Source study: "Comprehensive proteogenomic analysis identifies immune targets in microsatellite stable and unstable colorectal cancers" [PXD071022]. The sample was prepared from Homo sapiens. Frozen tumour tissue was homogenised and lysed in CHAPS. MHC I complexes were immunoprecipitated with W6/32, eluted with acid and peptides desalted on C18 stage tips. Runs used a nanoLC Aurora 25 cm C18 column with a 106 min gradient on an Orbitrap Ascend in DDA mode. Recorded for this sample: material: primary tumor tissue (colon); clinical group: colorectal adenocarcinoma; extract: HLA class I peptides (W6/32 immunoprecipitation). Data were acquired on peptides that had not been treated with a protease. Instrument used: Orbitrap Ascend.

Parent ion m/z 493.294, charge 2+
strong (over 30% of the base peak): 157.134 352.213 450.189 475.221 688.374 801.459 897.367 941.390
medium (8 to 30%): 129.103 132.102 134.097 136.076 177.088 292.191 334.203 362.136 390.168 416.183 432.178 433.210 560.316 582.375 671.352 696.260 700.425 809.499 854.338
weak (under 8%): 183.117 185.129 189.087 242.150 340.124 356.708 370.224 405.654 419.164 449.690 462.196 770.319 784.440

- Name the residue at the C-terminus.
  The residue is alanine (A).

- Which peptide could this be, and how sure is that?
  ALLQRINSA
ID confidence: 99%

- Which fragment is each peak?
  {"801.459": "y_7+", "688.374": "y_6+", "157.134": "a_2+", "809.499": "b_7+", "560.316": "y_5+", "671.352": "y_6-NH3+", "582.375": "b_5+", "177.088": "y_2+", "784.440": "y_7-NH3+", "185.129": "b_2+"}

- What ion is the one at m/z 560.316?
  m/z 560.316 is labelled y_5+, which refers to the last 5 residues (RINSA), charge 1+.

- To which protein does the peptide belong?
  Aromatic-L-amino-acid decarboxylase (DDC, P20711), residues 422 to 430.

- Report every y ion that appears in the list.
  y2, y5, y6 and y7.